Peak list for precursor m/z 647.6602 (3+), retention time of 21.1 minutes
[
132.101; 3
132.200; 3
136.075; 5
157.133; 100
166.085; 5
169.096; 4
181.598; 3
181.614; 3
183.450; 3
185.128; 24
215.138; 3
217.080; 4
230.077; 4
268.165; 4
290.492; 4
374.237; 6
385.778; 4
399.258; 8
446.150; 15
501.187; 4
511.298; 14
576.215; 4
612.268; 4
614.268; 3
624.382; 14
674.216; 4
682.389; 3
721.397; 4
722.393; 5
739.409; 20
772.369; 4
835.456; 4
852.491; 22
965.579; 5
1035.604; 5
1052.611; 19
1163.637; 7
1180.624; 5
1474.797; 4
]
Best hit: AITDNDMQSILDLHNKL
Confidence: near certain, 99%
Modifications: none; Calculated monoisotopic mass: 1939.9673 Da; Precursor mass error: -4.4 ppm; Matched intensity: 77%; Cleavages seen: 9 of 16; From protein: Cysteine-rich secretory protein LCCL domain-containing 1 (Crispld1, Q8CGD2); Position in protein: 56-72; Taxon: Mus musculus; Neutral mass: 1939.959 Da; Peptide ends: one end was not made by the enzyme
Fragment ions: y1 132.101, y3 374.237, y4 511.298, y5 624.382, y6 739.409, y7 852.491, y8 965.579, y9 1052.611, b2 185.128, y6-H2O 721.397, y7-NH3 835.456, y10-NH3 1163.637, b3-H2O 268.165, b6-H2O 612.268, a2 157.133, internal IT 215.138, internal TD 217.080, internal DN 230.077, internal TDND 446.150

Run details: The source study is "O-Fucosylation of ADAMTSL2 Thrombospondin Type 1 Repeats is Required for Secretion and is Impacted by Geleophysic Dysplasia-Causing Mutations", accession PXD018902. The sample comes from Mus musculus. Experimental condition: strain: HEK293T (expression host); material: purified recombinant ADAMTSL2-Myc-6xHis protein. Protease for the digest: chymotrypsin. Fragment spectra were generated by HCD and measured on Q Exactive.